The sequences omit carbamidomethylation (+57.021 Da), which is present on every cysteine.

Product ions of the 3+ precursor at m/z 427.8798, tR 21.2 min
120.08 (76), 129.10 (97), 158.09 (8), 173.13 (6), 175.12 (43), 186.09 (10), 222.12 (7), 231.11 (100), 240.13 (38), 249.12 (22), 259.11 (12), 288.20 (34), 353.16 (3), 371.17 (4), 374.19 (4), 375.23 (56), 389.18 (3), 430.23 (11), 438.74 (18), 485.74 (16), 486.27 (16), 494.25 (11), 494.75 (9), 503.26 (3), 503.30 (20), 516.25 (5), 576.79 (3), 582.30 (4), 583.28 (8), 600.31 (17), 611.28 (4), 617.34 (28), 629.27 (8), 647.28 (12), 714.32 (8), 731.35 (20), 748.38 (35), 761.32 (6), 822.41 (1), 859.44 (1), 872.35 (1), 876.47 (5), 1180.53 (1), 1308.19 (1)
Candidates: {"EFEKMNQSLR": "99%"}
Modifications: none; Formula: C54H88N16O18S; Calculated mass: 1280.6183 Da; Bonds covered: 9 of 9; Source protein: DNA mismatch repair protein Msh6 (MSH6, P52701); Location: 1322-1331; Residues the ladder does not order: none
Peak annotations: 120.08 is immonium F, 158.09 is y_1-NH3, 175.12 is y_1, 249.12 is a_2, 259.11 is b_2-H2O, 288.20 is y_2, 371.17 is EKM-H2O internal, 374.19 is KMN internal, 375.23 is y_3, 389.18 is EKM internal, 430.23 is y_7-NH3 2+, 438.74 is y_7 2+, 486.27 is y_4-NH3, 494.25 is y_8-H2O 2+, 494.75 is y_8-NH3 2+, 503.26 is y_8 2+, 503.30 is y_4, 516.25 is b_4-H2O, 576.79 is y_9 2+, 600.31 is y_5-NH3, 617.34 is y_5, 647.28 is b_5-H2O, 731.35 is y_6-NH3, 748.38 is y_6, 761.32 is b_6-H2O, 859.44 is y_7-NH3, 876.47 is y_7

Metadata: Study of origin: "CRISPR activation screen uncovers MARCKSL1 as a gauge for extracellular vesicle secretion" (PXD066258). Source organism: Homo sapiens. enzyme=trypsin. Precursor fragmentation: HCD.